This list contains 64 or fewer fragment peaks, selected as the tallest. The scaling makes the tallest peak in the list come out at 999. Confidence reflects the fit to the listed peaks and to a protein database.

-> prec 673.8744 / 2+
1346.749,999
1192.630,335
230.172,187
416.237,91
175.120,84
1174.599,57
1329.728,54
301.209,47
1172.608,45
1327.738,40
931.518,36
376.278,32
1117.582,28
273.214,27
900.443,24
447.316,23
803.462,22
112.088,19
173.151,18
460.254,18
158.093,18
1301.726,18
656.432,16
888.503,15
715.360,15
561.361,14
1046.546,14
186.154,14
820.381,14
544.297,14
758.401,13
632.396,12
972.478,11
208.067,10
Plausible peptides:
1) (+229.16)-ADQGNANAK(+229.16) | 99%
Calculated monoisotopic mass: 1345.7356 Da; Bond coverage: 7 of 8; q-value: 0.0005; From protein: Aconitate hydratase B (acnB, Q0K3Q9); Species: Cupriavidus necator; Precursor neutral mass: 1345.734 Da; Residues whose order the peaks leave open: G4-N5
What each peak is: {"y1": 376.28, "y2": 447.32, "y3": 561.36, "y4": 632.40, "y6": 803.46, "y7": 931.52, "y8": 1046.55, "b1": 301.21, "b2": 416.24, "b3": 544.30, "b5": 715.36, "b7": 900.44, "a1": 273.21, "p": 1346.75, "cleaved tag": 230.17}

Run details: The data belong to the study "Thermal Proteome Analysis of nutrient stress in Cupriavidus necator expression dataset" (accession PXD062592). Organism(s): Cupriavidus necator H16. Sample conditions: strain: H16; material: cells. The digesting enzyme was trypsin. Tandem mass spectra were obtained on Q Exactive. The software merged each recognised isotope cluster into one peak at charge 1.